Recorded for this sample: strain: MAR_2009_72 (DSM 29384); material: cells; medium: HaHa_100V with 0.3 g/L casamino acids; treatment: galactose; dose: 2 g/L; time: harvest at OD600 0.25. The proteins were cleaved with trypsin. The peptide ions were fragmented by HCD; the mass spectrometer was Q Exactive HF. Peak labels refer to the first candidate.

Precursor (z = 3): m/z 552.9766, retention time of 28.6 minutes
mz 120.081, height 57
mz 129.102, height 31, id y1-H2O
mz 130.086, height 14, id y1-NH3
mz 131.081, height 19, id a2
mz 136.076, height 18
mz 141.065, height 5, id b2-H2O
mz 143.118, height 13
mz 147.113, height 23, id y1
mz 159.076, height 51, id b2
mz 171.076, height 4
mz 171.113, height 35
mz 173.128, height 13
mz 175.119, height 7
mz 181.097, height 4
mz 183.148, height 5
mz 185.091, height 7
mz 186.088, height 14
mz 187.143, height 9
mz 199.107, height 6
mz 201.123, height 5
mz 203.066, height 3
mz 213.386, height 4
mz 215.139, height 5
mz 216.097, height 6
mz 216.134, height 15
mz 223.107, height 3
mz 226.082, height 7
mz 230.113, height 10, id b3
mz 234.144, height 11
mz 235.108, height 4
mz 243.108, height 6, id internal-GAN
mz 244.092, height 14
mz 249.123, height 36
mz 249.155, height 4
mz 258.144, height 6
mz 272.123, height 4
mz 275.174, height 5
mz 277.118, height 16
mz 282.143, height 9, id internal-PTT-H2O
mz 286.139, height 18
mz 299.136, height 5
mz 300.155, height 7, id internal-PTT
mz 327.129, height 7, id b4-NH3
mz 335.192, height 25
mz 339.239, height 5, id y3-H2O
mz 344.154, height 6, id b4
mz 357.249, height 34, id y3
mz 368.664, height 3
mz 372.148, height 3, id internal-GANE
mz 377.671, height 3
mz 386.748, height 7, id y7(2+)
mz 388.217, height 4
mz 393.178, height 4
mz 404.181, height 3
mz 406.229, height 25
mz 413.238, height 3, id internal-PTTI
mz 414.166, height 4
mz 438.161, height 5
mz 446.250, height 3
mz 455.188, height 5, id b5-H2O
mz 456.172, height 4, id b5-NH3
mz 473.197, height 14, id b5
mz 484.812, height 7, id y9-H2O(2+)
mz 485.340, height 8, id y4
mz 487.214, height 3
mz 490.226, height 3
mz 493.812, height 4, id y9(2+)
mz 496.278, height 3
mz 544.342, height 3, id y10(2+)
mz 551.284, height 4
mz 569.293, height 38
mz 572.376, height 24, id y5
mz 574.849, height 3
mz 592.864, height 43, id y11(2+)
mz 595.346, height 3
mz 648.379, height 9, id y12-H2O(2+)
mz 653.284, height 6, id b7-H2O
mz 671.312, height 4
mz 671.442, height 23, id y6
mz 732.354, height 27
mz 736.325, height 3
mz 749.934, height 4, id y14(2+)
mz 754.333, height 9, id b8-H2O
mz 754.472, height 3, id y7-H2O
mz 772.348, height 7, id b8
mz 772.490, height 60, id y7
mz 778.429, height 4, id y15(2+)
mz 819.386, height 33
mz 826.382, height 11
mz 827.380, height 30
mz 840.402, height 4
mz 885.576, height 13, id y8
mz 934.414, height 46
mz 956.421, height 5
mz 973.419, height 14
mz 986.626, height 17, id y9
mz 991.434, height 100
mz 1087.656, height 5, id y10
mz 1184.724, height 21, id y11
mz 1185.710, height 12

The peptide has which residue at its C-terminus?
Lysine [K].

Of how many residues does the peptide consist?
Length: 16 residues.

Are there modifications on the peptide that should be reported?
No, there is none to report.

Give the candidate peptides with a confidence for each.
TGANEPTTITVSKPIK
Probability correct: 0.99
Not ruled out: none

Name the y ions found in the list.
y1, y3, y4, y5, y6, y7, y8, y9, y10, y11, y14 and y15.

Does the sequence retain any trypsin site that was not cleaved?
No.